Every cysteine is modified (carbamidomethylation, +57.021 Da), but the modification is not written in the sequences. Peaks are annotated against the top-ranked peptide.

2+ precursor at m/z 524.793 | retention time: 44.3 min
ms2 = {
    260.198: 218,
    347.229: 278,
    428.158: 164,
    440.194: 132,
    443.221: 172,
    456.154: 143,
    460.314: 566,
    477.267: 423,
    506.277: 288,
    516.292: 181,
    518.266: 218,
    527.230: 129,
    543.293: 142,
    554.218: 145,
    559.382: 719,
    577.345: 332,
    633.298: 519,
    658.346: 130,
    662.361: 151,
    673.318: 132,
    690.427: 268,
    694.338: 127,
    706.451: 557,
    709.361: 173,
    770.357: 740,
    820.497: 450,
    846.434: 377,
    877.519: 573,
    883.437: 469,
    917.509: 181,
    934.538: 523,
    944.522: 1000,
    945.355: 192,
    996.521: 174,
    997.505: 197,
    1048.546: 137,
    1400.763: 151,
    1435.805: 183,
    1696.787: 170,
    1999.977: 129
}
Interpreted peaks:
260.198: y2 +IK
347.229: y3 +S
460.314: y4 +I
559.382: y5 +V
706.451: y6 +F
820.497: y7 +N
877.519: y8 +G
934.538: y9 +G
917.509: y9-NH3
Peptide call: NGGNFVISIK (0.99)
Modified residues: none
Elemental formula: C47H77N13O14
Share of listed intensity explained: 34%
Bond coverage: 8 of 9
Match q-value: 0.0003
Observed mass: 1047.571 Da

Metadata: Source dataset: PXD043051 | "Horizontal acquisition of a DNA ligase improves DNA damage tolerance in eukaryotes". Biological source: Adineta vaga. Recorded for this sample: material: whole animal soluble protein extract. Protease: trypsin. Acquisition instrument: timsTOF Pro.